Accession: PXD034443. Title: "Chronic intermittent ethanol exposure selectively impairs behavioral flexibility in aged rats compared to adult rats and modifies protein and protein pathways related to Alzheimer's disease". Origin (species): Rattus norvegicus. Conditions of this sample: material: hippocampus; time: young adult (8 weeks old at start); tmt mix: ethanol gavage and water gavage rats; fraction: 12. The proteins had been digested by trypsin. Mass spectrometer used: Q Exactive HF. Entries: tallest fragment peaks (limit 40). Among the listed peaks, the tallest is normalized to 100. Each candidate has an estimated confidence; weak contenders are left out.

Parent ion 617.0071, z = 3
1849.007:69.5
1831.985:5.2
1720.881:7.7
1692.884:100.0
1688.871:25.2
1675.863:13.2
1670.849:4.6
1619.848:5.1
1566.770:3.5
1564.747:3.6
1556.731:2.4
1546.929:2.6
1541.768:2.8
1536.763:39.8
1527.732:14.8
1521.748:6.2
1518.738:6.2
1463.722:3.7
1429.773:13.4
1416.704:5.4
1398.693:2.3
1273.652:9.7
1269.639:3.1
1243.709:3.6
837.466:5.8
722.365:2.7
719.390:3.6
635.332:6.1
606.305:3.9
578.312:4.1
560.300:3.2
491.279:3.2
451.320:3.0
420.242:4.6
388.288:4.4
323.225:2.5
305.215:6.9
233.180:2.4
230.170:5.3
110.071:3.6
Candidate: (tmtpro)-DGEIHRGEAEK(tmtpro)
Est. probability: 90%
Lower-ranked matches: -
Backbone bonds with an ion: 6 of 10; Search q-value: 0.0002; From protein: Myelin basic protein (Mbp, A0A8L2QCS8); Taxon: Rattus norvegicus
Interpreted peaks:
imm(H) 110.071
cleaved tag 305.215
b_1 420.242
y_1 451.320
a_3 578.312
b_3 606.305
b_9++ 635.332
b_4 719.390
y_5 837.466
y_8 1243.709
b_10 1398.693
y_10 1429.773
prec 1849.007